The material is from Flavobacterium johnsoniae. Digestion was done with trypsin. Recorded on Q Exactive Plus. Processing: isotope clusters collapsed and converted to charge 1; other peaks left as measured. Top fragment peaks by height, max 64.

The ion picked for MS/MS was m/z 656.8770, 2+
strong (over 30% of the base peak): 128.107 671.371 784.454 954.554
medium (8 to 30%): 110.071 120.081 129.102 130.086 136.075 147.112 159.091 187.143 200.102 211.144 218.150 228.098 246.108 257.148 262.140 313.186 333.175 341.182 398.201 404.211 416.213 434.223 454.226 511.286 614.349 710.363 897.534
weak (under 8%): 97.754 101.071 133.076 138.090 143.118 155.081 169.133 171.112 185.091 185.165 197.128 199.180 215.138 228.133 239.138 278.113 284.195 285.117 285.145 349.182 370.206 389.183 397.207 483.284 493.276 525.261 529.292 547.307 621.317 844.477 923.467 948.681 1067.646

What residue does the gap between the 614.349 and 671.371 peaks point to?
Gap: 57.022 | Match: glycine (G) | Residue mass: 57.021

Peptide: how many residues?
14 residues long.

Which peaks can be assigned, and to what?
147.112 -> y1+ +K; 218.150 -> y2+ +A; 333.175 -> y3+ +D; 404.211 -> y4+ +A; 614.349 -> y6+ +PL; 671.371 -> y7+ +G; 784.454 -> y8+ +I; 897.534 -> y9+ +L; 954.554 -> y10+ +G; 1067.646 -> y11+ +I; 246.108 -> b3+ +SGT; 416.213 -> b5+ +IG; 529.292 -> b6+ +L; 129.102 -> y1-H2O+; 130.086 -> y1-NH3+; 228.098 -> b3-H2O+; 341.182 -> b4-H2O+; 398.201 -> b5-H2O+; 511.286 -> b6-H2O+; 143.118 -> IG-CO internal; 155.081 -> GP internal; 171.112 -> IG internal; 187.143 -> TI-CO internal; 197.128 -> TI-H2O internal; 211.144 -> PL internal; 215.138 -> TI internal; 284.195 -> IGL internal; 397.207 -> PLAD internal

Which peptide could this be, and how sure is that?
SGTIGLIGPLADAK, probability 99%

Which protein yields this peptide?
Periplasmic beta-glucosidase (SAMN05444388_10454, A0A1M5M5I3), residues 408 to 421 (not unique: other genes encoding it, 1).

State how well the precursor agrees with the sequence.
By calculation the m/z is 656.8772, which means an error of -0.3 ppm.